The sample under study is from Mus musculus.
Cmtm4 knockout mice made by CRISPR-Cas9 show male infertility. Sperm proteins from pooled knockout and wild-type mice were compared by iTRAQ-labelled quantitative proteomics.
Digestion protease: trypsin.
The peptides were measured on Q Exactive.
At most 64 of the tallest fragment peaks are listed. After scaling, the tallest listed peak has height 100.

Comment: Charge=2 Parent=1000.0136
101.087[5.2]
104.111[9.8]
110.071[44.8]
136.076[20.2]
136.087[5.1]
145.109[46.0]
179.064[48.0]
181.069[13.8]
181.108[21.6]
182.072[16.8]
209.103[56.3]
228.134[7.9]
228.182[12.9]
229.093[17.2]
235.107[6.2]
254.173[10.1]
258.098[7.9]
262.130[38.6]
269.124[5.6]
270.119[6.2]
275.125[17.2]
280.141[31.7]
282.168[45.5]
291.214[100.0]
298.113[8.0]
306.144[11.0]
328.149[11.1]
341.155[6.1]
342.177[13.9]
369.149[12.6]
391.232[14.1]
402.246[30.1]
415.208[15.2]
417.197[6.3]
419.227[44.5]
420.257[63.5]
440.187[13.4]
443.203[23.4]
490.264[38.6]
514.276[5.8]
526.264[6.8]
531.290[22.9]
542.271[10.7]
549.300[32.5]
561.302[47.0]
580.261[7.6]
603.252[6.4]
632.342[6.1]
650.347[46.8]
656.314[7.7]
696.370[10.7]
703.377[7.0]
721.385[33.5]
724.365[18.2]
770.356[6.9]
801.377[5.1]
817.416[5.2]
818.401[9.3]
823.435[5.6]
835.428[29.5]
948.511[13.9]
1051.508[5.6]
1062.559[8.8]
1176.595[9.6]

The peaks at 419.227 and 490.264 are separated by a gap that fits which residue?
The gap comes to 71.037. The residue that fits is alanine (A), residue mass 71.037.

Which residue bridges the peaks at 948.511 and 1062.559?
That is a gap of 114.048, so it matches asparagine (N) (residue mass 114.043).

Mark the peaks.
291.214 is y1 +K[iTRAQ4plex]; 420.257 is y2 +E; 549.300 is y3 +E; 650.347 is y4 +T; 721.385 is y5 +A; 835.428 is y6 +N; 948.511 is y7 +L; 1062.559 is y8 +N; 1176.595 is y9 +N; 282.168 is b1 +[iTRAQ4plex]-H; 419.227 is b2 +H; 490.264 is b3 +A; 561.302 is b4 +A; 724.365 is b5 +Y; 823.435 is b6 +V; 526.264 is b8++ +NN; 402.246 is y2-H2O; 531.290 is y3-H2O; 632.342 is y4-H2O; 703.377 is y5-H2O; 817.416 is y6-H2O; 818.401 is y6-NH3; 254.173 is a1; 391.232 is a2; 696.370 is a5; 181.108 is int HA-CO; 209.103 is int HA; 228.134 is int NL; 229.093 is int NN; 235.107 is int AY; 280.141 is int HAA; 306.144 is int AAY; 342.177 is int NNL; 443.203 is int HAAY; 110.071 is imm H; 136.076 is imm Y; 145.109 is cleaved tag

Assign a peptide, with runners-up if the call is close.
* [iTRAQ4plex]-HHAAYVNNLNATEEK[iTRAQ4plex], secure